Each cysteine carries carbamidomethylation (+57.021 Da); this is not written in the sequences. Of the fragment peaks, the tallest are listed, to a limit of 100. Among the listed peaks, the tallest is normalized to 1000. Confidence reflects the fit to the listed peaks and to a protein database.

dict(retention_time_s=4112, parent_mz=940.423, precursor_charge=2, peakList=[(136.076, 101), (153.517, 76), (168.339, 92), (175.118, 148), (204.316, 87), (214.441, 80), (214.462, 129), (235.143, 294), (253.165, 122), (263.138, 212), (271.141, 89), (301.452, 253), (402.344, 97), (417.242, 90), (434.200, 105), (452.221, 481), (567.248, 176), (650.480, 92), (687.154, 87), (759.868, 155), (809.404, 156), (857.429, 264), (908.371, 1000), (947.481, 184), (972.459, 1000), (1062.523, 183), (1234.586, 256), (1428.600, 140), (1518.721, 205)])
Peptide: IRLEETDDPEDDYGGR
P(correct): 0.90
Other contenders: none in contention
Modified residues: none | Molecular formula: C77H118N22O33 | Monoisotopic mass: 1878.8232 Da | Explained intensity: 54% | Backbone bonds with an ion: 5 of 15 | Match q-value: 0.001
Labelled peaks: 136.076 imm. Y, 175.118 y1, 253.165 b2-NH3, 452.221 y4, 567.248 y5, 857.429 b7, 908.371 y8, 972.459 b8, 1428.600 b12

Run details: The sample was prepared from Sus scrofa domesticus. Digested with trypsin. MS/MS on Q Exactive HF, fragmentation by HCD.